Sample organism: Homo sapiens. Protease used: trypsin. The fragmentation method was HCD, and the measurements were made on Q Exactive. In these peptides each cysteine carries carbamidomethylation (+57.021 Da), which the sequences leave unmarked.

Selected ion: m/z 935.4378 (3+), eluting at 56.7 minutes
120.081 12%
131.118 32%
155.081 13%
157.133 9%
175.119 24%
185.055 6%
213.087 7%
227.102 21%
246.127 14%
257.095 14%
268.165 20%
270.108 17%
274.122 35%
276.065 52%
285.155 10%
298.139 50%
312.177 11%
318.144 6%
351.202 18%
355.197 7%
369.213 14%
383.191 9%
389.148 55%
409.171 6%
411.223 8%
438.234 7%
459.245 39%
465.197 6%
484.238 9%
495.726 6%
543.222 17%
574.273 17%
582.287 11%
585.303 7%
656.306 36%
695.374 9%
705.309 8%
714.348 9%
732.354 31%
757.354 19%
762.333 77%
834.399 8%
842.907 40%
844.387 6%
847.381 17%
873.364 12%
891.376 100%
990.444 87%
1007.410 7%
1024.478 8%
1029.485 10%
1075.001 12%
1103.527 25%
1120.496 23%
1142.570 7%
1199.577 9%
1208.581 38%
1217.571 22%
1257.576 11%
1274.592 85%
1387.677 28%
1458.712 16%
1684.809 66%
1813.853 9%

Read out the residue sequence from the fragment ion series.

Precursor: m/z 935.4378; charge: 3+; neutral mass: 2803.292 Da.

y ladder (C-terminus first), start = water + proton (19.018):
y1 175.119: +156.101 = R
y2 312.177: +137.058 = H
y3 459.245: +147.068 = F
y4 574.273: +115.028 = D
y5 705.309: +131.036 = M
y6 762.333: +57.024 = G
y7 891.376: +129.043 = E
y8 990.444: +99.068 = V
y9 1103.527: +113.083 = L/I
y11 1274.592: +171.065 = possibly G + N
y12 1387.677: +113.085 = L/I
y13 1458.712: +71.035 = A
y15 1684.809: +226.097 = possibly E + P
y16 1813.853: +129.044 = E
Step from the last y ion to MH+: 990.45 = a gap, left open

Reading the b ions from the N-terminus, with a proton (1.007) as the start:
b2 274.122: +273.115 = possibly C(+57.02) + L/I, or S + W
b3 389.148: +115.026 = D
b5 543.222: +154.074 = possibly G + P
b6 656.306: +113.084 = L/I
b7 757.354: +101.048 = T
b8 844.387: +87.033 = S
b10 1120.496: +276.109 = possibly E + F

b 844.387 plus y 1813.853 differs from the neutral mass plus two protons by 147.07 = F

That gives <273.115>D<154.074>LTSFE<226.097>AL<171.065>LVEGMDFHR; these steps do not settle the rest. Leu and Ile weigh the same, so both are written L.

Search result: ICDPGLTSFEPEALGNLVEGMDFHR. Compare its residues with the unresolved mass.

Gap 273.115 -> IC[Carbamidomethyl] (273.115)
Gap 154.074 -> PG (154.074)
Gap 226.097 -> PE (226.095)
Gap 171.065 -> GN (171.064)
Peptide mass: 2803.295 Da (calculated).

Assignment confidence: 0.99
Fragment matches:
- y1 +R, 175.12
- y2 +H, 312.18
- y3 +F, 459.25
- y4 +D, 574.27
- y5 +M, 705.31
- y6 +G, 762.33
- y7 +E, 891.38
- y8 +V, 990.44
- y8(2+), 495.73
- y9 +L, 1103.53
- y11 +GN, 1274.59
- y12 +L, 1387.68
- y13 +A, 1458.71
- y15 +PE, 1684.81
- y15(2+), 842.91
- y16 +E, 1813.85
- y18(2+) +SF, 1024.48
- y19(2+) +T, 1075.00
- y22(2+) +PGL, 1208.58
- b2 +IC, 274.12
- b3 +D, 389.15
- b5 +PG, 543.22
- b6 +L, 656.31
- b7 +T, 757.35
- b8 +S, 844.39
- b10 +FE, 1120.50
- y7-18, 873.36
- y11-17, 1257.58
- y15-17(2+), 834.40
- a2, 246.13
- int(PG), 155.08
- int(DP), 213.09
- int(EP), 227.10
- int(PGL), 268.17
- int(DPG), 270.11
- int(CD), 276.07
- int(LGN), 285.16
- int(PEA), 298.14
- int(PGLT), 369.21
- int(DPGL), 383.19
- int(PEAL), 411.22
- int(TSFE), 465.20
- int(PEALGN), 582.29
- imm F, 120.08